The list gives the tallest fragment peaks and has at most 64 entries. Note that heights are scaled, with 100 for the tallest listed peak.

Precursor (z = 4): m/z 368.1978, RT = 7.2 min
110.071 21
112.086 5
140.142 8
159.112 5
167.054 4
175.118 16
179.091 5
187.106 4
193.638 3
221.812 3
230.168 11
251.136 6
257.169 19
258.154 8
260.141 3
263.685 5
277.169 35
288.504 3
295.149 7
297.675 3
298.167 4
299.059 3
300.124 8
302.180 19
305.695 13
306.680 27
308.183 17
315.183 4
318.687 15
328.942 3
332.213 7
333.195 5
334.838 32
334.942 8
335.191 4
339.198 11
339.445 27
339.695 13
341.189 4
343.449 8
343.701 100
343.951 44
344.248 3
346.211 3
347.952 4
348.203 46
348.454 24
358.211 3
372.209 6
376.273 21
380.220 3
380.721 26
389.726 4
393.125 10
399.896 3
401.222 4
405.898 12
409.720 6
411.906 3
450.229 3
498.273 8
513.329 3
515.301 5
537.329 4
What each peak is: 175.118 y_1 +R | 515.301 y_4 +PSR | 258.154 y_4 2+ | 306.680 y_5 2+ +P | 193.638 b_1 2+ +(+229.16)-R | 346.211 b_4 2+ +PAH | 401.222 y_3-NH3 | 498.273 y_4-NH3 | 297.675 y_5-H2O 2+ | 298.167 y_5-NH3 2+ | 341.189 y_6-H3PO4 2+ | 409.720 y_7-H3PO4 2+ | 537.329 b_3-NH3 | 380.721 b_5-H3PO4 2+ | 343.701 precursor-H3PO4 4+ | 110.071 Imm-H | 112.086 Imm-R-NH3 | 230.168 intact tag | 343.951 precursor-H3PO4 4+ M+1
First choice: (+229.16)-RPAHS(+79.97)PPSRR, near certain, 99%
Modifications: a TMT 6/10/11-plex tag on the N-terminus and phosphorylation on S5
Chemical formula: C56[13C]4H102N22[15N]O18P
Calculated mass: 1468.7615 Da
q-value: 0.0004
Protein: Serine/arginine repetitive matrix 2 (srrm2, F1QLP6)
Residues: 1256-1265
Measured neutral mass: 1468.762 Da
Residues the ladder does not order: P2-H4, P7-R9

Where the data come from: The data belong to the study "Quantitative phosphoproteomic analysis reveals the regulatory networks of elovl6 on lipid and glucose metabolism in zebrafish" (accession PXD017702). Origin (species): Danio rerio. Liver lysis in 8 M urea, trypsin digestion, TMT labelling and pooling, high-pH reverse-phase fractionation into 6 fractions, IMAC phosphopeptide enrichment; nanoLC (EASY-nLC 1000) Q Exactive Plus DDA, HCD. Sample details: material: liver; extract: IMAC phosphopeptide enrichment; tmt mix: wild type and elovl6 knockout livers. Proteins were cut into peptides with trypsin. The spectra come from Q Exactive Plus, and fragmentation was by HCD.